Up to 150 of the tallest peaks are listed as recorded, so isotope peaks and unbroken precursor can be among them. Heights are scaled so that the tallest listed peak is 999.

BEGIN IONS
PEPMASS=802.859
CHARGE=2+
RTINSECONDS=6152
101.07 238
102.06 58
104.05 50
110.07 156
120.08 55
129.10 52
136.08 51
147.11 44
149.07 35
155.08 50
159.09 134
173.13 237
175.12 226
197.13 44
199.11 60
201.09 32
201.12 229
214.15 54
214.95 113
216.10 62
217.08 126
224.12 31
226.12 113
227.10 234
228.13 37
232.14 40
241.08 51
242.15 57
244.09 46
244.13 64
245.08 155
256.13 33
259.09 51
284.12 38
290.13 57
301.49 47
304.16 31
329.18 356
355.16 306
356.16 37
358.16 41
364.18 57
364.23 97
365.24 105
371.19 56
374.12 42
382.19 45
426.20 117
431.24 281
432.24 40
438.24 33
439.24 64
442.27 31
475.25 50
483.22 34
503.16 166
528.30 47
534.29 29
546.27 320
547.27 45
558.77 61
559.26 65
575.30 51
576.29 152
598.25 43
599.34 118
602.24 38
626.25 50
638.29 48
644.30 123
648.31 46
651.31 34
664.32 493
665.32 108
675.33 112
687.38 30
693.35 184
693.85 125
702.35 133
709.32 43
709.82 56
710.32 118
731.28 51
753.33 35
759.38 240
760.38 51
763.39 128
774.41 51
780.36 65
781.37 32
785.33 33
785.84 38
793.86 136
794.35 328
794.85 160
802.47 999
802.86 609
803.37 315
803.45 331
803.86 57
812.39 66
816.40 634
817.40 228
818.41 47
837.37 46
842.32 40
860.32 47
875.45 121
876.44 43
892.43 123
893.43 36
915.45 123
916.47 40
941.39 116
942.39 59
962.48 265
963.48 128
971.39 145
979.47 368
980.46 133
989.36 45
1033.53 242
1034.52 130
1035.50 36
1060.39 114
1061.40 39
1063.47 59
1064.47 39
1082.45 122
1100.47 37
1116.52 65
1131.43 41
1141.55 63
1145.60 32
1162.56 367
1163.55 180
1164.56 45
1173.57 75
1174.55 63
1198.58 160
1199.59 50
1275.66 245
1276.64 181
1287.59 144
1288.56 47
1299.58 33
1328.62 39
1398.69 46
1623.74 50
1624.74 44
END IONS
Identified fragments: 102.06 (imm. E), 104.05 (imm. M), 110.07 (imm. H), 120.08 (imm. F), 159.09 (imm. W), 175.12 (y(1)), 290.13 (a(2)), 558.77 (y(9)(2+)), 626.25 (b(5)), 644.30 (y(11)(2+)), 664.32 (y(5)), 665.32 (y(5)+i), 709.82 (y(12)(2+)), 763.39 (y(6)), 793.86 (p-H2O(2+)), 794.35 (p-NH3(2+)), 794.85 (p-NH3(2+)+i), 802.86 (p(2+)), 842.32 (b(7)), 892.43 (y(7)), 893.43 (y(7)+i), 941.39 (b(8)), 942.39 (b(8)+i), 979.47 (y(8)), 1116.52 (y(9)), 1173.57 (y(10)), 1287.59 (y(11))
Peptide call: WMNGHSEVPMNFR
Estimated probability: 0.99
Modified residues: none | Explained intensity: 23% | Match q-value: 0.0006 | From protein: Long-chain-fatty-acid--CoA ligase ACSBG2 (ACSBG2, Q5ZKR7) | Taxon: Gallus gallus | Observed mass: 1603.703 Da
Further peaks fit a co-eluting peptide: TVQIEASTVEIEER (2+, m/z 802.41): 201.12 (b(2)), 304.16 (y(2)), 329.18 (b(3)), 442.27 (b(4)), 675.33 (y(5)), 875.45 (y(7)), 962.48 (y(8)), 1162.56 (y(10))

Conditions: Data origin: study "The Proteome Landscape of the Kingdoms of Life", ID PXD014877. The sample: organism: Gallus gallus; fraction: high-pH fraction 7. Digest: trypsin. How were the spectra acquired? On Q Exactive, using HCD.